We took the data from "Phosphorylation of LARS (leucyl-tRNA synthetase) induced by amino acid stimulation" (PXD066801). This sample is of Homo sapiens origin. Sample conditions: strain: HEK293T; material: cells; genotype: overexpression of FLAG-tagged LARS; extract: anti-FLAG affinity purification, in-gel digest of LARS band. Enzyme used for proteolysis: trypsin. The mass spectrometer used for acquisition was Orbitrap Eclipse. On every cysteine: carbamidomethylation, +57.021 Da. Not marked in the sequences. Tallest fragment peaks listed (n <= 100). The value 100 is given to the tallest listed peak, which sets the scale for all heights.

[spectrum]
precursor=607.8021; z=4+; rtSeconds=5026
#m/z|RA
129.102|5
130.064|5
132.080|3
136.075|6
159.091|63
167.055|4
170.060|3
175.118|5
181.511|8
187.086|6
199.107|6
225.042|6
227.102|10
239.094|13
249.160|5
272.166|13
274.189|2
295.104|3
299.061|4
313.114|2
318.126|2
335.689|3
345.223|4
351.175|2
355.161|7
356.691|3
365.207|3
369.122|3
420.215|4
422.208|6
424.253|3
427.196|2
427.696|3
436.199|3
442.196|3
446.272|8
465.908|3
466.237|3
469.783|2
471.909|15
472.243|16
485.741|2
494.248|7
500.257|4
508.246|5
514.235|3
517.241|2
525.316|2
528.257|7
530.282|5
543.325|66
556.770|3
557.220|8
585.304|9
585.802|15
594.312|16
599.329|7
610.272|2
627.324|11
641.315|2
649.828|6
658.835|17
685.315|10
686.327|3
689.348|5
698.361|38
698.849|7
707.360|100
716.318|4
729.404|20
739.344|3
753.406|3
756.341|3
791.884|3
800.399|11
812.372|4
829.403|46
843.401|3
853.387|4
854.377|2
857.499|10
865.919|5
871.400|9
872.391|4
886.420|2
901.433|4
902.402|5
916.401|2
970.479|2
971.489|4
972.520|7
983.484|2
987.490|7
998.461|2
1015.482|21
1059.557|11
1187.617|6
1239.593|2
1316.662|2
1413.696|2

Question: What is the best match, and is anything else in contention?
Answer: LYNHVAMWPEQSDKWPTAVR
Match confidence: 99%

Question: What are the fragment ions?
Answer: 136.08 Y immonium; 159.09 W immonium; 175.12 y1+; 199.11 internal PT; 227.10 internal PE; 249.16 a2+; 272.17 y5++; 274.19 y2+; 318.13 internal MW; 345.22 y3+; 351.18 internal NHV; 355.16 internal PEQ; 356.69 y6-NH3++; 365.21 y6++; 442.20 internal PEQS; 446.27 y4+; 471.91 y12+++; 472.24 y12+++ M+1; 508.25 b8++; 517.24 internal SDKW; 525.32 y5-H2O+; 528.26 b4+; 530.28 y9++; 543.33 y5+; 556.77 b9++; 557.22 internal PEQSD; 585.30 y10-H2O++; 585.80 y10-NH3++; 594.31 y10++; 599.33 a5+; 627.32 b5+; 649.83 y11-H2O++; 658.84 y11++; 685.32 b11++; 698.36 b6+; 698.85 y12-NH3++; 707.36 y12++; 729.40 y6+; 791.88 y13-NH3++; 800.40 y13++; 812.37 b7-NH3+; 829.40 b7+; 857.50 y7+; 865.92 y14++; 901.43 y15++; 972.52 y8+; 987.49 a8+; 998.46 b8-NH3+; 1015.48 b8+; 1059.56 y9+; 1187.62 y10+; 1316.66 y11+

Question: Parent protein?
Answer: Leucine--tRNA ligase, cytoplasmic (LARS1, Q9P2J5), residues 686 to 705.

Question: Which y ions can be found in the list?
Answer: y1, y2, y3, y4, y5, y6, y7, y8, y9, y10, y11, y12, y13, y14 and y15.